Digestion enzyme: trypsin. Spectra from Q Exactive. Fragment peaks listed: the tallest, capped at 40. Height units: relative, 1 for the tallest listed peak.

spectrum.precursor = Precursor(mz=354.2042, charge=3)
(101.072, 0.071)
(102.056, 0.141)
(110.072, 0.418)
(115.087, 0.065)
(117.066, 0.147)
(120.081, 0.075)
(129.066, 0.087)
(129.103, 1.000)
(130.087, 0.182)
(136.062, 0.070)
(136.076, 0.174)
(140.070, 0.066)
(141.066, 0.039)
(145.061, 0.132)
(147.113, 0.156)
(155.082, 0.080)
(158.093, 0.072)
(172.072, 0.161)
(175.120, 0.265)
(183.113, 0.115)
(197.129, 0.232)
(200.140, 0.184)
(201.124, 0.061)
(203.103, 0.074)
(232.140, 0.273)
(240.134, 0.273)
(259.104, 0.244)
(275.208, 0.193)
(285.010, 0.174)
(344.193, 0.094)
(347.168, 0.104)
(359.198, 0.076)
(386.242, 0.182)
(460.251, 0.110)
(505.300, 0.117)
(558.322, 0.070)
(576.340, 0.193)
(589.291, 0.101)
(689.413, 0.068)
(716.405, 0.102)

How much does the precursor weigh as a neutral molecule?
1059.591 Da, calculated as (m/z − 1.00728) × 3.

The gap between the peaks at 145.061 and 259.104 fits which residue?
The peaks are 114.043 apart, matching asparagine (N) with residue mass 114.043.

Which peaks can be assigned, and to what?
- y1 +K, 147.11
- y2 +K, 275.21
- y4 +TE, 505.30
- y5 +A, 576.34
- b2 +SG, 145.06
- b3 +N, 259.10
- y1-H2O, 129.10
- y1-NH3, 130.09
- y3-H2O, 386.24
- y5-H2O, 558.32
- a2, 117.07
- imm(E), 102.06

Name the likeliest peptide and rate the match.
#1 SGNIIATEKK	99%

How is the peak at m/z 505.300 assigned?
That's y4 at m/z 505.300, in other words the last 4 residues (TEKK), charge 1+.

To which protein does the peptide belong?
Multiprotein-bridging factor 1 (mbf-1, Q871W6), residues 39 to 48.